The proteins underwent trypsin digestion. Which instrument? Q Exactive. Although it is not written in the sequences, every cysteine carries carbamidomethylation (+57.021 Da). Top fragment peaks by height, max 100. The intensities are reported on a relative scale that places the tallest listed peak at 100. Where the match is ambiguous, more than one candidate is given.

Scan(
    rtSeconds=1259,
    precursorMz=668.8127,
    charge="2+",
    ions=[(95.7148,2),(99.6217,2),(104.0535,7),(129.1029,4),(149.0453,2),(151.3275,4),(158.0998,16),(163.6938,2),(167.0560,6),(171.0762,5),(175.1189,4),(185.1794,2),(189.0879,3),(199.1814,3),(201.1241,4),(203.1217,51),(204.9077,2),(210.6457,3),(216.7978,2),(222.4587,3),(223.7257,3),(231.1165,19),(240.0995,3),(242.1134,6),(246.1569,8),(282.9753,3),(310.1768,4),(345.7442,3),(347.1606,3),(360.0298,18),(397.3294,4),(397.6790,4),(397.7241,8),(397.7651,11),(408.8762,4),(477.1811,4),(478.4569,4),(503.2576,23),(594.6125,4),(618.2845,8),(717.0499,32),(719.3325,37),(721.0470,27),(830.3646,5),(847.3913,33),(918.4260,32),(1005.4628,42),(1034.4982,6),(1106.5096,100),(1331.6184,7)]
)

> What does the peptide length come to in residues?
It has 12 residues.

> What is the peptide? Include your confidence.
MVTSAQTDQEAR
Probability correct: 99%

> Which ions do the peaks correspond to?
104.0535  imm(M)
171.0762  int TS-H2O
175.1189  y(1)
189.0879  int TS
201.1241  int VT
203.1217  a(2)
231.1165  b(2)
246.1569  y(2)
503.2576  y(4)
618.2845  b(6)
719.3325  b(7)
830.3646  y(7)-NH3
847.3913  y(7)
918.4260  y(8)
1005.4628  y(9)
1106.5096  y(10)

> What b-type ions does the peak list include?
b2, b6 and b7.

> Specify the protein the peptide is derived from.
Large ribosomal subunit protein uL5 (rplE, A0A0B7GX58, Treponema phagedenis), residues 160 to 171.